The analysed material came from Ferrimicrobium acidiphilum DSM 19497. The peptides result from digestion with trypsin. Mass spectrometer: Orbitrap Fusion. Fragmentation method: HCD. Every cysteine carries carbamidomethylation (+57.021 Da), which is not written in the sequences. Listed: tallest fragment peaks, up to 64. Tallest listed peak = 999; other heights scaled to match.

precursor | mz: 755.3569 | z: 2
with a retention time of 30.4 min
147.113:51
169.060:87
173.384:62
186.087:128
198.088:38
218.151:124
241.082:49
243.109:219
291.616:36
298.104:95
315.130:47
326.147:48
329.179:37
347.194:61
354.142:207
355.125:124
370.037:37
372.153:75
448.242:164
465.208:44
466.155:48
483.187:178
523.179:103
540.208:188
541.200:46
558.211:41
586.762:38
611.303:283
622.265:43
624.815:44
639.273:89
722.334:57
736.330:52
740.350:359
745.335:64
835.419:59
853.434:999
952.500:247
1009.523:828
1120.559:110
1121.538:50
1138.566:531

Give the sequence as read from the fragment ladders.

The precursor at m/z 755.3569, charge 2+, has a neutral mass of 1508.699 Da.

Series: y; read from: C-terminus; start: water plus a proton (19.018):
y1 147.113: +128.095 = K
y2 218.151: +71.038 = A
y3 347.194: +129.043 = E
y4 448.242: +101.048 = T
y5 611.303: +163.061 = Y
y6 740.350: +129.047 = E
y7 853.434: +113.084 = L/I
y8 952.500: +99.066 = V
y9 1009.523: +57.023 = G
y10 1138.566: +129.043 = E
From the last y ion to the intact peptide (MH+): 371.14 = residues not identified by this step

b ions: N-terminus first, starting mass one proton (1.007):
b ion 372.153: +371.146 = residues not identified by this step
b ion 558.211: +186.058 = possibly A + D, or E + G

Partial sequence: <gap 371.146>EGVLEYTEAK. Mass does not tell L from I, so L stands for either.

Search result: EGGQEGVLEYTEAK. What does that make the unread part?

The gap of 371.146 is EGGQ, calculated 371.144.
The peptide's calculated mass is 1508.699 Da.

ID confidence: very strong, 99%
Fragment matches:
m/z 147.113: y1
m/z 218.151: y2
m/z 347.194: y3
m/z 448.242: y4
m/z 611.303: y5
m/z 740.350: y6
m/z 853.434: y7
m/z 952.500: y8
m/z 1009.523: y9
m/z 1138.566: y10
m/z 372.153: b4
m/z 558.211: b6
m/z 329.179: y3-H2O
m/z 722.334: y6-H2O
m/z 835.419: y7-H2O
m/z 1120.559: y10-H2O
m/z 1121.538: y10-NH3
m/z 624.815: y11-H2O^2+
m/z 169.060: b2-H2O
m/z 354.142: b4-H2O
m/z 355.125: b4-NH3
m/z 483.187: b5-H2O
m/z 540.208: b6-H2O
m/z 639.273: b7-H2O
m/z 186.087: internal GQ
m/z 243.109: internal GGQ
m/z 315.130: internal GQE